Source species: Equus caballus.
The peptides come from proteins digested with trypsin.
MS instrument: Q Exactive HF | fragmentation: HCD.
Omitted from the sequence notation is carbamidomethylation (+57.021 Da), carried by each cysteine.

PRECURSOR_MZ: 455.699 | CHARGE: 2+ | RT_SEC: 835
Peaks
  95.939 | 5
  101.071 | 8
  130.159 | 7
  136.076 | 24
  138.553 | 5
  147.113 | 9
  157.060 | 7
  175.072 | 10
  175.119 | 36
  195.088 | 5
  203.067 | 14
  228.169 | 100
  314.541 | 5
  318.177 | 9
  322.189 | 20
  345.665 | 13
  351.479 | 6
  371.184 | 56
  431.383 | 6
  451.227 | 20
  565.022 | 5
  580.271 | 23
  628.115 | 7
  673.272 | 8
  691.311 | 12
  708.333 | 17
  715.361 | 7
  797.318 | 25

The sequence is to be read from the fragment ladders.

Taking the precursor at m/z 455.699 with its charge of 2+, we get a neutral mass of 909.383 Da.

y-ion series, C-terminus onward, starting at 19.018 (water plus a proton):
y1 175.119: +156.101 = R
y2 322.189: +147.070 = F
y3 451.227: +129.038 = E
y4 580.271: +129.044 = E
y5 708.333: +128.062 = Q
Intact peptide (MH+) less the final y ion: 202.06 = perhaps A + M, or D + S (order unknown)

Result: [202.06]QEEFR, incomplete where a mass is shown.

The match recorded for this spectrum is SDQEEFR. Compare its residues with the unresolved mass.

202.06 Da is SD, whose residues add up to 202.059.
The peptide's calculated mass is 909.383 Da.

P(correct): 0.99
Peak labels:
ion	m/z
imm(Q)	101.071
a2	175.072
y1	175.119
b2	203.067
y2	322.189
y5-H2O^2	345.665
y3	451.227
y4	580.271
y5-NH3	691.311
y5	708.333